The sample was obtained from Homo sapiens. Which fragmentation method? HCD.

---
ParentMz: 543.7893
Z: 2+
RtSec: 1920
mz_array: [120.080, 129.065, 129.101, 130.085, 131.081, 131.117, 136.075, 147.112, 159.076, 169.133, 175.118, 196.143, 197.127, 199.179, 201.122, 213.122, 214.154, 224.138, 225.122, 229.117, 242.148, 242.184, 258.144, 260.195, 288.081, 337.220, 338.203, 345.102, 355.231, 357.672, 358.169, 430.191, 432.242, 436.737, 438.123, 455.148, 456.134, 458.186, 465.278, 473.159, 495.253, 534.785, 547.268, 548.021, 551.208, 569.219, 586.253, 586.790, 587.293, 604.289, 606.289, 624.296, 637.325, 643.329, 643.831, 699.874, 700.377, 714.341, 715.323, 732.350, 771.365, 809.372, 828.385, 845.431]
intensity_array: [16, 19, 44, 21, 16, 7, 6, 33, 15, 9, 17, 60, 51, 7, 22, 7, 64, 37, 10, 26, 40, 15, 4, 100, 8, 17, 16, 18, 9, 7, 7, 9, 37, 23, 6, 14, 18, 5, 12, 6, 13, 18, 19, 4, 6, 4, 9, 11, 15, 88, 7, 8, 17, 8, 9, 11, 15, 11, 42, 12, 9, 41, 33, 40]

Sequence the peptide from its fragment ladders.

The neutral mass is 1085.564 Da for the 2+ precursor at m/z 543.7893.

y ions: C-terminus first, starting mass water plus a proton (19.018):
y1 147.112: +128.094 = K
y2 260.195: +113.083 = L/I
y4 432.242: +172.047 = a gap (could be D + G, in either order)
y5 547.268: +115.026 = tentatively D
y6 604.289: +57.021 = G
y7 732.350: +128.061 = Q
y8 845.431: +113.081 = L/I
Remaining mass between the last y ion and MH+: 241.14 = a gap (could be L/I + Q, in either order)

b-ion series, N-terminus onward, starting at 1.007 (a proton):
b2 242.148: +241.141 = a gap (could be L/I + Q, in either order)
b3 355.231: +113.083 = L/I

Sequence with mass gaps: <241.141>LQG<115.026><172.047>LK. Each L may be isoleucine.

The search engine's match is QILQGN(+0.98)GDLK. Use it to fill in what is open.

241.141: QI, 241.143 by calculation
115.026: N(+0.98), 115.027 by calculation
172.047: GD, 172.048 by calculation
Its calculated mass is 1085.572 Da, and the precursor gives 1085.564.

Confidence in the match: 99%
Peak labels: y(1)-18 129.101 | y(1)-17 130.085 | y(1) 147.112 | internal DL-28 201.122 | a(2) 214.154 | b(2)-18 224.138 | b(2)-17 225.122 | internal DL 229.117 | b(2) 242.148 | y(2)-18 242.184 | y(2) 260.195 | internal N(+0.98)GD 288.081 | b(3)-18 337.220 | b(3)-17 338.203 | internal GN(+0.98)GD 345.102 | b(3) 355.231 | y(7)-18^2 357.672 | y(4) 432.242 | b(4)-18 465.278 | parent-18^2 534.785 | y(5) 547.268 | y(6) 604.289 | b(6)-18 637.325 | y(7)-18 714.341 | y(7)-17 715.323 | y(7) 732.350 | b(8)-18 809.372 | y(8) 845.431